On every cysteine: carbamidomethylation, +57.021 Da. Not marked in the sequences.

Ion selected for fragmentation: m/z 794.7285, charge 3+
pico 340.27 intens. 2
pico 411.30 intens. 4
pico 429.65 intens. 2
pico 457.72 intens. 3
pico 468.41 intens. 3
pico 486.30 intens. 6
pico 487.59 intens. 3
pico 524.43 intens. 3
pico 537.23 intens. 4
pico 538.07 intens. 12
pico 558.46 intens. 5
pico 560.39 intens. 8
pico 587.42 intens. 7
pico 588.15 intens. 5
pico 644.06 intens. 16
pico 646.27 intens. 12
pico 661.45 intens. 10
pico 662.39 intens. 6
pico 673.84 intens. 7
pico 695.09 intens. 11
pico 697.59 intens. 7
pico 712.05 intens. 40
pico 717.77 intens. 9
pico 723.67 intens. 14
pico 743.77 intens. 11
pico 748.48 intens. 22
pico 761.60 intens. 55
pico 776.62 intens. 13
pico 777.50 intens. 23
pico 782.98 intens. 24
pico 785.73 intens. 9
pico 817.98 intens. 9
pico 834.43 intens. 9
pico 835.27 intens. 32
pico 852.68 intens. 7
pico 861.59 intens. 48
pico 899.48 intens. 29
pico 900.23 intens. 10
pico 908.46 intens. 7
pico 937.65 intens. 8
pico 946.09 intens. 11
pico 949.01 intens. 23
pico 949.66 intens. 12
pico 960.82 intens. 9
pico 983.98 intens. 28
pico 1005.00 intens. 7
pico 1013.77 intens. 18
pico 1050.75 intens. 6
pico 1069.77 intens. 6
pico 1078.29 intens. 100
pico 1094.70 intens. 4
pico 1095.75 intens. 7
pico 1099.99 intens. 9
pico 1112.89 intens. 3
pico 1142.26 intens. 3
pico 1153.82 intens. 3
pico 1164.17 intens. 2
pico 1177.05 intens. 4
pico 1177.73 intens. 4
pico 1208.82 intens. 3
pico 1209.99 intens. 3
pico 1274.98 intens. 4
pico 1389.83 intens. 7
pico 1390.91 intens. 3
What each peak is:
  560.39 y4
  661.45 y5
  748.48 y6
  960.82 y8
  723.67 y12²⁺
  835.27 y14²⁺
  899.48 y15²⁺
  949.01 y16²⁺
  1013.77 y17²⁺
  1078.29 y18²⁺
  1142.26 y19²⁺
  486.30 b4
  937.65 b8
  646.27 b11²⁺
  712.05 b12²⁺
  761.60 b13²⁺
  817.98 b14²⁺
  1099.99 b19²⁺
  411.30 y3-H2O
  340.27 b3-NH3
  468.41 b4-H2O
  861.59 y7 or b15²⁺
Top hit: VQEEVEGR(+10)PEQMVISTMMLR(+10) (confidence 99%)
Molecular formula: C86[13C]12H168N20[15N]8O33S3 | Theoretical neutral mass: 2381.1656 Da | Error: -0.8 ppm

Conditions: The sample was taken from Staphylococcus aureus subsp. aureus str. Newman. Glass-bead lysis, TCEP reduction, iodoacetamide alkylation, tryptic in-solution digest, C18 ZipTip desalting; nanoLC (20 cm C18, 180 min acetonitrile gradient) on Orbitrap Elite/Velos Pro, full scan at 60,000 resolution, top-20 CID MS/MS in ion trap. Conditions of this sample: strain: Newman; material: cells; medium: chemically defined medium without methionine; treatment: methionine addition after methionine deprivation; dose: 10 mM methionine. The proteins had been digested by trypsin. MS2 resolution: low (0.5 m/z tolerance).